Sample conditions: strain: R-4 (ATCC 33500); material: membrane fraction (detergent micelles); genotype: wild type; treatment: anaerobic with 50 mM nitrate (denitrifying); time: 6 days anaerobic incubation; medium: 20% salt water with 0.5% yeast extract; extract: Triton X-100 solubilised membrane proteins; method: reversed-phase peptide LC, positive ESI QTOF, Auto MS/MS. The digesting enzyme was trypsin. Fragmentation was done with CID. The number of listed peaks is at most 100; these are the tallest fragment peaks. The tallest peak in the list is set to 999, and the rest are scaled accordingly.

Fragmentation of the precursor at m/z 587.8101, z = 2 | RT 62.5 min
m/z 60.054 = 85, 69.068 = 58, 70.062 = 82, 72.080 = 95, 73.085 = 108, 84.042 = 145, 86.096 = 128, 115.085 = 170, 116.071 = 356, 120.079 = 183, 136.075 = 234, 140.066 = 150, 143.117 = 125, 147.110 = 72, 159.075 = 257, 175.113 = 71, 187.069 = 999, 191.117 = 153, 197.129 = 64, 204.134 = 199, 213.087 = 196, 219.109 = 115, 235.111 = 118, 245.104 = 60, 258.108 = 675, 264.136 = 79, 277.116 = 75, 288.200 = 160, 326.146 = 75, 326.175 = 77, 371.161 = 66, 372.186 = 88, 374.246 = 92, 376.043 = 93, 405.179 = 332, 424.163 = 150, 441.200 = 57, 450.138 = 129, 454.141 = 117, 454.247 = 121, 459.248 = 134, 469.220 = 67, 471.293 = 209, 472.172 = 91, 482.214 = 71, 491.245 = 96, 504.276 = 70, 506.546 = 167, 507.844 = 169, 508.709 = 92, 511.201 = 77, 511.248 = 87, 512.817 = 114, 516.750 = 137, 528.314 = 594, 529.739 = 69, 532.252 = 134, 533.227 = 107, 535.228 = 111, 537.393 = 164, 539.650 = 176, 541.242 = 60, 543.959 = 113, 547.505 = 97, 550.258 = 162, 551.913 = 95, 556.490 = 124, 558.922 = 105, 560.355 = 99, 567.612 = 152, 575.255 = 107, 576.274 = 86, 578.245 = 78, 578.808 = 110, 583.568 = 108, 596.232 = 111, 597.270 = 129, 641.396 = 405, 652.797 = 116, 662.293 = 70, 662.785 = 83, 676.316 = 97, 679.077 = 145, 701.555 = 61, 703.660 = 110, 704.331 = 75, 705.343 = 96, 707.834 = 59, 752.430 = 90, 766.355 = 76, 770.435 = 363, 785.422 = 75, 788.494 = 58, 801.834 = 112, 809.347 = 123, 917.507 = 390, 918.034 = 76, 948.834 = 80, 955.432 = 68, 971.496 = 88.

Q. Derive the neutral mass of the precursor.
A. Applying (m/z − 1.00728) × 2 yields 1173.606 Da.

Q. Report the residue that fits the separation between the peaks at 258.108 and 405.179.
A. A gap of 147.071 fits phenylalanine (F), residue mass 147.068.

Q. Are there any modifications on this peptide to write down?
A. No modification to report.

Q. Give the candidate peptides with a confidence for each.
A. DAAFEIGPGLGK, probability 99%

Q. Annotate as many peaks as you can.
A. 86.096 = imm L/I, 120.079 = imm F, 147.110 = y1, 159.075 = a2, 187.069 = b2, 204.134 = y2, 258.108 = b3, 374.246 = y4, 405.179 = b4, 471.293 = y5, 528.314 = y6, 578.808 = parent-H2O^2, 641.396 = y7, 704.331 = b7, 752.430 = y8-H2O, 770.435 = y8, 917.507 = y9, 971.496 = b10

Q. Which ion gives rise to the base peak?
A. Identity of m/z 187.069: b2 - the first 2 residues (DA), charge 1+.

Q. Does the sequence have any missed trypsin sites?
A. No.

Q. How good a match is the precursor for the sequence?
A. With a calculated m/z of 587.8088, the error comes to +2.3 ppm.

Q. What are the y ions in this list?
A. y1, y2, y4, y5, y6, y7, y8 and y9.